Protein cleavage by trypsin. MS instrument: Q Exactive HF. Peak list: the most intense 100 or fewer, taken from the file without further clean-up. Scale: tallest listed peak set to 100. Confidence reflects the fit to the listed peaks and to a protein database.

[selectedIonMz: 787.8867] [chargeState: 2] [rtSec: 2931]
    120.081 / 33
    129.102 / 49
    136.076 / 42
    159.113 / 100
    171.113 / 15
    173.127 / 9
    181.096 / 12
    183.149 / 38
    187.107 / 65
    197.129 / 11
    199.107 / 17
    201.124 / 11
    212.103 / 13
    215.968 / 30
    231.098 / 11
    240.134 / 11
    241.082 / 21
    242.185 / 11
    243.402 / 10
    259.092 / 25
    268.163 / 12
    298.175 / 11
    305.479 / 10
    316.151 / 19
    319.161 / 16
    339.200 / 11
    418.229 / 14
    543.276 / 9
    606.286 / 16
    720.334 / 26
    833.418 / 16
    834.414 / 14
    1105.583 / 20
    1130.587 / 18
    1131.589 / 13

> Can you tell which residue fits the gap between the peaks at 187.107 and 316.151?
A residue mass of 129.043, that of glutamate (E), matches the observed gap of 129.044.

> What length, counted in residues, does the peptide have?
The peptide is 15 residues long.

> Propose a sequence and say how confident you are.
SVEEPTVLNGMVGDK
Conf.: 0.99

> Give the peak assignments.
* 159.113 = a2
* 187.107 = b2
* 129.102 = y1-H2O
* 720.334 = y7
* 316.151 = b3
* 1130.587 = y11
* 833.418 = y8
* 606.286 = y6
* 319.161 = y3
* 418.229 = y4
* 834.414 = y8 isotope
* 1131.589 = y11 isotope
* 298.175 = int. PTV